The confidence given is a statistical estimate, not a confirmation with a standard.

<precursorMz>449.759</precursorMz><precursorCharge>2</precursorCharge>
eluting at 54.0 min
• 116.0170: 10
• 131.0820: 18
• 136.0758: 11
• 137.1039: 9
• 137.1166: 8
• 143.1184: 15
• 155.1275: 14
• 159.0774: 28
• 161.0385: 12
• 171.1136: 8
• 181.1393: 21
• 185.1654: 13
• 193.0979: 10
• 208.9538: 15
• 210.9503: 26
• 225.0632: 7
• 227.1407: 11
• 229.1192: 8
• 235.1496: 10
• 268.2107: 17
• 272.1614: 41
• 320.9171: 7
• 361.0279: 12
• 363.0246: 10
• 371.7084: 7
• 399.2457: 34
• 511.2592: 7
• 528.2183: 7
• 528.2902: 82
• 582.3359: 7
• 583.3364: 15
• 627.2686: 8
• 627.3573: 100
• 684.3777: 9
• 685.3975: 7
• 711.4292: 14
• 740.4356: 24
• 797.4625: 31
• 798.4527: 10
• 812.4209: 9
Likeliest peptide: TGLVEFAR(+6.02) (99%)
PTMs: a heavy SILAC label on R8
Elemental formula: C34[13C]6H65N11O12
Theoretical neutral mass: 897.5015 Da
Matched intensity: 60%
Bonds covered: 6 of 7
Protein: Bifunctional purine biosynthesis protein ATIC (ATIC, P31939)
Organism: Homo sapiens
Order not fixed by the main ion series: F6-A7
Fragment matches: y1 at 181.1393 | y3 at 399.2457 | y4 at 528.2902 | y5 at 627.3573 | y6 at 740.4356 | y7 at 797.4625 | b2 at 159.0774 | b3 at 272.1614 | y2-NH3 at 235.1496 | y4-NH3 at 511.2592 | a2 at 131.0820 | int. GL-CO at 143.1184 | int. GL at 171.1136 | int. VE at 229.1192

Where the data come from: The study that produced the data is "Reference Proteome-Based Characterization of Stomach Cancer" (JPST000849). organism=Homo sapiens. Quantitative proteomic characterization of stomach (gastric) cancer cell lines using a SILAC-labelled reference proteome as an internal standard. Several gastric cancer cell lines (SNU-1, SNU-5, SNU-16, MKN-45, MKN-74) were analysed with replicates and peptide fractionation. Cleavage enzyme: trypsin. The mass spectrometer used was Q Exactive, with HCD as the fragmentation method.